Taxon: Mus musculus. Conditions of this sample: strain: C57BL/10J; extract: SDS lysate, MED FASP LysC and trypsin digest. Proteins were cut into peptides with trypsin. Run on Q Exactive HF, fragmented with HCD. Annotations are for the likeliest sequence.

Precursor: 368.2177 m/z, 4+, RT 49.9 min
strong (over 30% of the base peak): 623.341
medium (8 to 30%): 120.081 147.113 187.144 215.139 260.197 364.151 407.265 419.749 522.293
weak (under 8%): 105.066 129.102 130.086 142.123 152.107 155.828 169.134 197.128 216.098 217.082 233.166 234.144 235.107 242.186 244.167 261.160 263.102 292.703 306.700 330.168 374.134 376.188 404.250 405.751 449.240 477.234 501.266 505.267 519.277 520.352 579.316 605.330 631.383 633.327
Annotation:
m/z 147.113: y1 +K
m/z 234.144: y2 +S
m/z 404.250: y4 +GL
m/z 519.277: y5 +D
m/z 306.700: b5++
m/z 419.749: b7++ +PE
m/z 129.102: y1-H2O
m/z 130.086: y1-NH3
m/z 501.266: y5-H2O
m/z 120.081: b2-NH3++
Peptide matches: {"RVRSLPEIDGLSK": "99%"}
Calculated monoisotopic mass: 1468.8362 Da | Precursor error: +3.7 ppm | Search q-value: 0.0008 | Precursor neutral mass: 1468.842 Da | Order not shown by the fragments: R1-L5, P6-E7, G10-L11